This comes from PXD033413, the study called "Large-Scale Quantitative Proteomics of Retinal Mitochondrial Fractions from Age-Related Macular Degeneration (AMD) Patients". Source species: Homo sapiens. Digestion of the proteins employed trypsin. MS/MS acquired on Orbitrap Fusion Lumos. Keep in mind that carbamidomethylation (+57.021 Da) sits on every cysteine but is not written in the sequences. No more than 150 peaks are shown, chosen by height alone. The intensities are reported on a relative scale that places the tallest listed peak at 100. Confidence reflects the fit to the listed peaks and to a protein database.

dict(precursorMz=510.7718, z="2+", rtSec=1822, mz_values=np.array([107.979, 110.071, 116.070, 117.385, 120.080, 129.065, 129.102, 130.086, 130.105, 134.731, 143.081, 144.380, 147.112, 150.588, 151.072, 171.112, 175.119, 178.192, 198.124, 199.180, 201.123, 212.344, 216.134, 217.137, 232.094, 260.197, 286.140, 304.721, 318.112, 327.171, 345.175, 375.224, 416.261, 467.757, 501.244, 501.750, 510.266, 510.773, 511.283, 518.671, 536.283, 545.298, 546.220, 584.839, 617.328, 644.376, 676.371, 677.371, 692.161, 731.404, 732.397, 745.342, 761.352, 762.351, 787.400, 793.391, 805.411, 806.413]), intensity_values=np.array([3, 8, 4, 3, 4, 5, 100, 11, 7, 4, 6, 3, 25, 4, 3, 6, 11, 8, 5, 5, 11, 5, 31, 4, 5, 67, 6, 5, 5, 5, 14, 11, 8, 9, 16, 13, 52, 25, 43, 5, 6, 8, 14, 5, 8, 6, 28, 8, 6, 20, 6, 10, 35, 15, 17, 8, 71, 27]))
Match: SKEGMIDIK
Confidence: firm
Elemental formula: C43H77N11O15S
Monoisotopic mass: 1019.5321 Da
Intensity explained: 59%
Cleavages seen: 5 of 8
From protein: Ras-related protein Rab-6B (RAB6B, Q9NRW1)
Organism: Homo sapiens
Residues whose order the peaks leave open: S1-K2, G4-I6
Assignments: 129.10 = y1-H2O, 805.41 = y7, 260.20 = y2, 761.35 = b7, 216.13 = b2, 676.37 = y6, 806.41 = y7+i, 147.11 = y1, 510.77 = prec^2, 787.40 = y7-H2O, 762.35 = b7+i, 345.18 = b3, 375.22 = y3, 130.09 = y1-NH3, 677.37 = y6+i, 130.11 = y1-H2O+i, 327.17 = b3-H2O, 318.11 = internal EGM, 198.12 = b2-H2O, 217.14 = b2+i